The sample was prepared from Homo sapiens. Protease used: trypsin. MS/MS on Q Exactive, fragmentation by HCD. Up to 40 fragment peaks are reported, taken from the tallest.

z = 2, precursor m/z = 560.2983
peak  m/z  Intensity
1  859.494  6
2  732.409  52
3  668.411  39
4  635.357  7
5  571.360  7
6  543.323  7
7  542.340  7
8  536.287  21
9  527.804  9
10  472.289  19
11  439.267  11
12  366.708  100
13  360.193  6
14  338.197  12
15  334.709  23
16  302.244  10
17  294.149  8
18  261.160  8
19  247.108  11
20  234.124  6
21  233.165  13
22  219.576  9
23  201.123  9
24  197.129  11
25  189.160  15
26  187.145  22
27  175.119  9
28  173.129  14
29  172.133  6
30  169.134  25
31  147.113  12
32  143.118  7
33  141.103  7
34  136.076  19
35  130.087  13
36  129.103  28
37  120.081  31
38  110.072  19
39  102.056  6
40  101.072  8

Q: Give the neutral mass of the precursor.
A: (m/z − 1.00728) × 2 = 1118.582 Da.

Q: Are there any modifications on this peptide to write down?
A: Yes, it is modified: cyclisation to pyroglutamate on the N-terminus, a diglycine remnant of ubiquitin on K6 and oxidation on M7.

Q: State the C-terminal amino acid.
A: K (lysine).

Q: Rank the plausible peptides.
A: (pyro)-QYIPVK(gg)M(ox)K 0.99

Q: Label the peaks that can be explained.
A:
| m/z | ion |
|---|---|
| 101.072 | imm(Q) |
| 129.103 | y1-H2O |
| 130.087 | y1-NH3 |
| 136.076 | imm(Y) |
| 147.113 | y1 |
| 247.108 | a2 |
| 294.149 | y2 |
| 334.709 | y5-CH4SO++ |
| 360.193 | a3 |
| 366.708 | y5++ |
| 439.267 | internal-PVK(gg) |
| 472.289 | y3-CH4SO |
| 536.287 | y3 |
| 571.360 | y4-CH4SO |
| 635.357 | y4 |
| 668.411 | y5-CH4SO |
| 732.409 | y5 |